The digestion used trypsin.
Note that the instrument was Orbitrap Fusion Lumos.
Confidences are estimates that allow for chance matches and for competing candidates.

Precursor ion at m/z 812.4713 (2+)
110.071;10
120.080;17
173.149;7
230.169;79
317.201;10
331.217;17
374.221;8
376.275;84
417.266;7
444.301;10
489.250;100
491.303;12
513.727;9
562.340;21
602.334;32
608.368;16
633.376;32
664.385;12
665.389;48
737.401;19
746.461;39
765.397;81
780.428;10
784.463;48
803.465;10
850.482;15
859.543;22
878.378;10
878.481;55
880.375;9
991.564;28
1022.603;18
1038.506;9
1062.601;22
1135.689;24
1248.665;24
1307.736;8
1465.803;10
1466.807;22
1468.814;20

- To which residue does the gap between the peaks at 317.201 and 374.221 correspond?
  The residue mass of glycine (G) is 57.021, which matches the gap of 57.020.

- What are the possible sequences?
  (tmt)-SGDLYILAADK(tmt) (prob. 0.99)

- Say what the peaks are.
  230.169	intact tag
317.201	b1
374.221	b2
376.275	y1
489.250	b3
491.303	y2
562.340	y3
602.334	b4
633.376	y4
737.401	a5
746.461	y5
765.397	b5
803.465	precursor-H2O++
850.482	a6
859.543	y6
878.481	b6
991.564	b7
1022.603	y7
1062.601	b8
1135.689	y8
1248.665	b10
1307.736	y10

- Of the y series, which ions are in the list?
  y1, y2, y3, y4, y5, y6, y7, y8 and y10.

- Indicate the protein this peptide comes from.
  isoleucine--tRNA ligase (IARS2, A0ABI7W322), residues 353 to 363.